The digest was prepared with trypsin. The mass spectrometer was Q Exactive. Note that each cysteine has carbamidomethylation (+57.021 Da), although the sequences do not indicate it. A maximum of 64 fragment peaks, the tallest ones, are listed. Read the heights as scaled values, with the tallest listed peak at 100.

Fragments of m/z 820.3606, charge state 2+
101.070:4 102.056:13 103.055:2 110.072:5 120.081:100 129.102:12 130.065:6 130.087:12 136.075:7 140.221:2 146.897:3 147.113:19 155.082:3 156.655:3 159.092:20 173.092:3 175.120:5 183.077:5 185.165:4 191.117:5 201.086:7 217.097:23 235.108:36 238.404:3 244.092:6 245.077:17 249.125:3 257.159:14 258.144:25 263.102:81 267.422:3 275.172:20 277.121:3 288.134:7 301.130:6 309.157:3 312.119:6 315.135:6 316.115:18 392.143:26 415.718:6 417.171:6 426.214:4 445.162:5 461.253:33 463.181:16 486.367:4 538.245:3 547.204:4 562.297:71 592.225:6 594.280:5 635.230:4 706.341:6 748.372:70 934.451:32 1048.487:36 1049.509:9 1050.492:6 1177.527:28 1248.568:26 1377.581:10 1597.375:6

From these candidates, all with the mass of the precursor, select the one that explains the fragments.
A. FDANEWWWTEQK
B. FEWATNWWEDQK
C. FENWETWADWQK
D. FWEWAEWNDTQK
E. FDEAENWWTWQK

FDEAENWWTWQK, candidate E. For the b and y ions, the match counts are 3 for A, 4 for B, 5 for C, 3 for D and 13 for E.

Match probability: 0.99
Fragment assignments:
ion	m/z
Imm-F	120.081
b2	263.102
y4	562.297
y5	748.372
a2	235.108
y7	1048.487
y3	461.253
y6	934.451
y8	1177.527
b3	392.143
y9	1248.568
y2-17	258.144
y2	275.172
Imm-W	159.092
y1	147.113
int DEA	316.115
int DE	245.077
b4	463.181
y2-18	257.159
Imm-E	102.056
y1-18	129.102
y1-17	130.087
int WT	288.134
int EA	201.086
int NW	301.130
b5	592.225
int EN	244.092
int EA-18	183.077
Imm-Q	101.070
int EA-28	173.092